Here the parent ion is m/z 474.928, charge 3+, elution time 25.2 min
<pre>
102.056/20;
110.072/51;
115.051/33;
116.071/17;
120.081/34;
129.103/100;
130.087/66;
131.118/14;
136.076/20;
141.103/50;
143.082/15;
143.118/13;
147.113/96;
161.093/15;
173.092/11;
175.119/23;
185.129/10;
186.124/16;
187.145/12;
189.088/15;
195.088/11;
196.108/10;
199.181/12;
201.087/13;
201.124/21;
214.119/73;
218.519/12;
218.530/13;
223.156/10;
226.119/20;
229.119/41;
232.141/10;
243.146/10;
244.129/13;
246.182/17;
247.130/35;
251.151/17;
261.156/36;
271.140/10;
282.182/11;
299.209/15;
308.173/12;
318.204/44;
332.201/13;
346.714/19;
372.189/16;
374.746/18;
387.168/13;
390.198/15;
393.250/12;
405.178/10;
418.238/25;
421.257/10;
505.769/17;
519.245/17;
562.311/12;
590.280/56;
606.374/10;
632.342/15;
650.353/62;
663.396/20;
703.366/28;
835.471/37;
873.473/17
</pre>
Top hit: GK(gg)IHGIIAEENK
Confidence: near certain
Modified residues: a diglycine remnant of ubiquitin on K2
Chemical formula: C61H103N19O20
Calculated monoisotopic mass: 1421.7627 Da
Share of listed intensity explained: 38%
Backbone bonds with an ion: 9 of 11
From protein: TBC1 domain family member 9B (TBC1D9B, Q66K14)
Residues: 113-124
Fragment assignments: 102.06 immonium E | 110.07 immonium H | 129.10 y1-H2O | 130.09 y1-NH3 | 147.11 y1 | 243.15 y2-H2O | 244.13 y2-NH3 | 261.16 y2 | 308.17 internal IHG | 372.19 y3-H2O | 390.20 y3 | 421.26 internal IHGI | 505.77 y9(2+) | 519.25 y4 | 562.31 y10(2+) | 590.28 y5 | 703.37 y6 | 873.47 y8

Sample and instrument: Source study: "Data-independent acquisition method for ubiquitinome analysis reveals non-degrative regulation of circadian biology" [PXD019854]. Sample: Homo sapiens. Sample details: strain: U2OS; material: cells; treatment: MG132 (proteasome inhibitor); dose: 10 µM; time: 4 h; medium: DMEM with 10% fetal bovine serum; extract: diGly (K-ε-GG) antibody enrichment; fraction: pool P2. The peptides result from digestion with trypsin. Instrument: Q Exactive; fragmentation: HCD.